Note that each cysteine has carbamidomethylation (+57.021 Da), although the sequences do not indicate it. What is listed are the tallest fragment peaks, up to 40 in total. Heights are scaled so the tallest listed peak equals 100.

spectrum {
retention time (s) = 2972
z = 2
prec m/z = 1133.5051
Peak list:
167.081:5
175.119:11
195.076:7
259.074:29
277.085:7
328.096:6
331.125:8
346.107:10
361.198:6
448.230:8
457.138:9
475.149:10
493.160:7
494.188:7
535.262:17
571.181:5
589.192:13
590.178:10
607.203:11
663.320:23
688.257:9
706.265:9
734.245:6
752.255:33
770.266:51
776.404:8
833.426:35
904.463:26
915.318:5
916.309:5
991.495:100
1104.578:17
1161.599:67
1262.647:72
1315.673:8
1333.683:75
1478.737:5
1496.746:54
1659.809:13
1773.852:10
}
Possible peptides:
  [+42.0106]-SM[+15.9949]SENYYATGLSAGIQSSWR - 0.45
  [+42.0106]-SM[+15.9949]SENYYATGISAGIQSSWR - 0.45
Measured neutral mass: 2264.996 Da
Peaks accounted for (best match):
  991.495 y9
  1333.683 y13
  1262.647 y12
  1161.599 y11
  1496.746 y14
  770.266 b6
  833.426 y7
  752.255 b6-H2O
  259.074 b2-H2O
  904.463 y8
  663.320 y5
  535.262 y4
  1104.578 y10
  1659.809 y15
  589.192 b5-H2O
  175.119 y1
  607.203 b5
  1773.852 y16
  346.107 b3-H2O
  590.178 b5-NH3
  475.149 b4-H2O
  706.265 b6-CH4SO
  448.230 y3
  331.125 internal SEN
  776.404 y6
  1315.673 y13-H2O
  277.085 b2
  493.160 b4
  494.188 internal SENY
  361.198 y2
  916.309 b7-NH3
  1478.737 y14-H2O
  915.318 b7-H2O

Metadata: Sample: Prevotella intermedia ATCC 25611 = DSM 20706. Sample details: strain: ATCC 25611. The digest was prepared with trypsin. The experiment used Orbitrap Fusion Lumos as its mass spectrometer.